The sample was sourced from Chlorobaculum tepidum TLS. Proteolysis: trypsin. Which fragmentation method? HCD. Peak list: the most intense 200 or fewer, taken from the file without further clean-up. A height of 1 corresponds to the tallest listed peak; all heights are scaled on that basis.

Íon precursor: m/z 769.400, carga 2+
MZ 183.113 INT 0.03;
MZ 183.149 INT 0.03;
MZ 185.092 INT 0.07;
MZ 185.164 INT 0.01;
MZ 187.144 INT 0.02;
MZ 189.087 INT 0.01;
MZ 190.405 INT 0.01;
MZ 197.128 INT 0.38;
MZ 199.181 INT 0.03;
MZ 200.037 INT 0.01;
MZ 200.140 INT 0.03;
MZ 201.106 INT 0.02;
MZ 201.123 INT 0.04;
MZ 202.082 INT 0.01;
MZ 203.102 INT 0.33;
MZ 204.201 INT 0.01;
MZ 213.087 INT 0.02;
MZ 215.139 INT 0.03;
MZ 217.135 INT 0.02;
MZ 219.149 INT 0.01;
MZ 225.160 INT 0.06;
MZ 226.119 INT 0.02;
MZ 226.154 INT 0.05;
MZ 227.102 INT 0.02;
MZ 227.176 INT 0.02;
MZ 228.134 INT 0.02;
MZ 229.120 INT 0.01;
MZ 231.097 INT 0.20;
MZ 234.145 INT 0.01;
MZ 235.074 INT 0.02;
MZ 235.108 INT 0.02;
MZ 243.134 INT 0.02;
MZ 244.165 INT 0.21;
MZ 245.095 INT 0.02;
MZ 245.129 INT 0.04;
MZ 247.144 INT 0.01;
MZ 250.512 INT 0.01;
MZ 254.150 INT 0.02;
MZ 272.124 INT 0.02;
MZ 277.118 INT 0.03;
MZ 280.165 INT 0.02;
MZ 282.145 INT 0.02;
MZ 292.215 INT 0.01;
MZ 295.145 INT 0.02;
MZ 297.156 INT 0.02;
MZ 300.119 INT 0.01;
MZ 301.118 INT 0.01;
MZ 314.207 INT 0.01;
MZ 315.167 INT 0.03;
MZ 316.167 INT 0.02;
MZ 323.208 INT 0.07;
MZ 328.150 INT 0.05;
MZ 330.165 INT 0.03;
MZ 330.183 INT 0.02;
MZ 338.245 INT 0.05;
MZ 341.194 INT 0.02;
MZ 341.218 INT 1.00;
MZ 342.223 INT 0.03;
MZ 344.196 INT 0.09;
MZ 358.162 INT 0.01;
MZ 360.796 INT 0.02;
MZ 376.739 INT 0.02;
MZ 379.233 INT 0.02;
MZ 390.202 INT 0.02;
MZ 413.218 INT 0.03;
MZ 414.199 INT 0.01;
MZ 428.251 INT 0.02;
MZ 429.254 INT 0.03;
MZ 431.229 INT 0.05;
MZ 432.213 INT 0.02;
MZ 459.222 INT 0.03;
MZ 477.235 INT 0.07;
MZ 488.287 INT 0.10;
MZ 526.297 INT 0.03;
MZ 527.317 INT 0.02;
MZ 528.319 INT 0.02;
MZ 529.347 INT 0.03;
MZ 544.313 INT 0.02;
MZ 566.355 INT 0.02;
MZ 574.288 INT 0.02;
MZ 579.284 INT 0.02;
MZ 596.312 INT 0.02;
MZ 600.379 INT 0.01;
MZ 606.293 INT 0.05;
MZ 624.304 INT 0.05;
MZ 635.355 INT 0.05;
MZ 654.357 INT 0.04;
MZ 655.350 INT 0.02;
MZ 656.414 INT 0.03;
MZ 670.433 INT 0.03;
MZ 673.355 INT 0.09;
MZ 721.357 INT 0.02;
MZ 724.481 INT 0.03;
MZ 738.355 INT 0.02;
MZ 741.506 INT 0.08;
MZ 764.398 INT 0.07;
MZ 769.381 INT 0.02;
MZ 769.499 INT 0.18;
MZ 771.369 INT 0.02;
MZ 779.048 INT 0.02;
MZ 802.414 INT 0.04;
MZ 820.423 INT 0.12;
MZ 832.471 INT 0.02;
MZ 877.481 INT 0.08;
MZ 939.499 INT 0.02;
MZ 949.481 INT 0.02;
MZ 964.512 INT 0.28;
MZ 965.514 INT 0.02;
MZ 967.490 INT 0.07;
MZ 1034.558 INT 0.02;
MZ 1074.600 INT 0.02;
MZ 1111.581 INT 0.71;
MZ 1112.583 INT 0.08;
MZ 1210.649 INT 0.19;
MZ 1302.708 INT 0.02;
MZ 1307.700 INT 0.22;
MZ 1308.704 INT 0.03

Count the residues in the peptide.
It has 13 residues.

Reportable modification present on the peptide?
Modifications to report: none.

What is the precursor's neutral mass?
M = (m/z − 1.00728) × 2 = 1536.785 Da.

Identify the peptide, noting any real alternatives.
TEPVFSLEFFPPK
Confidence: firm

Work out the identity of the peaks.
244.165 y2 | 341.218 y3 | 488.287 y4 | 635.355 y5 | 764.398 y6 | 877.481 y7 | 964.512 y8 | 1111.581 y9 | 1210.649 y10 | 1307.700 y11 | 654.357 y11 2+ | 231.097 b2 | 328.150 b3 | 574.288 b5 | 226.154 y2-H2O | 323.208 y3-H2O | 213.087 b2-H2O | 203.102 a2 | 183.113 internal-SL-H2O | 197.128 internal-PV | 201.123 internal-SL | 215.139 internal-LE-CO | 217.135 internal-FP-CO | 219.149 internal-VF-CO | 227.102 internal-EP | 235.108 internal-FS | 243.134 internal-LE | 245.129 internal-FP | 247.144 internal-VF | 277.118 internal-EF | 295.145 internal-FF | 330.165 internal-SLE | 344.196 internal-PVF | 390.202 internal-LEF | 431.229 internal-PVFS | 477.235 internal-FSLE | 544.313 internal-PVFSL | 673.355 internal-PVFSLE | 342.223 y3 M+1 | 965.514 y8 M+1 | 1112.583 y9 M+1 | 1308.704 y11 M+1

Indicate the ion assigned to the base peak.
Ion y3 is the peak at m/z 341.218: the last 3 residues (PPK), charge 1+.

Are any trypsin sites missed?
Missed sites: 0.